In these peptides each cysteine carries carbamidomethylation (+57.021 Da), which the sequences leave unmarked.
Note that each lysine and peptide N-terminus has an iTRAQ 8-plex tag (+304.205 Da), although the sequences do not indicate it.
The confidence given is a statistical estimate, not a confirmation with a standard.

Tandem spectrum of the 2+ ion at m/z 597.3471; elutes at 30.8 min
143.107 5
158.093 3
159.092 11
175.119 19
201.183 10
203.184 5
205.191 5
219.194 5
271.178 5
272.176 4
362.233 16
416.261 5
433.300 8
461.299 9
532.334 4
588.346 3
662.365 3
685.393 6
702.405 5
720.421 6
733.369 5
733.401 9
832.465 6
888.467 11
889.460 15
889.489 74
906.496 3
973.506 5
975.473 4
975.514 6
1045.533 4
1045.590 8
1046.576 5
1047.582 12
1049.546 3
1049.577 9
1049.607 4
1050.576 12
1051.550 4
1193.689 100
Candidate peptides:
1. GVATSWLR - 99%
Modifications: only the fixed ones | Formula: C47[13C]7H88N15[15N]O14 | Mass error: -6.2 ppm | Bonds covered: 6 of 7 | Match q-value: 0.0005 | Organism: Felis catus | Measured neutral mass: 1192.680 Da
Peak labels: {"175.12": "y1", "662.37": "y5", "733.40": "y6", "832.47": "y7", "362.23": "b1", "461.30": "b2", "532.33": "b3", "720.42": "b5", "906.50": "b6", "158.09": "y1-NH3", "271.18": "y2-NH3", "702.41": "b5-H2O", "433.30": "a2", "588.35": "precursor-H2O 2+", "1193.69": "precursor", "159.09": "immonium W"}

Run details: Material from Felis catus was analysed. Sample details: time: 7 days post-infection. The digesting enzyme was trypsin. The data come from TripleTOF 5600.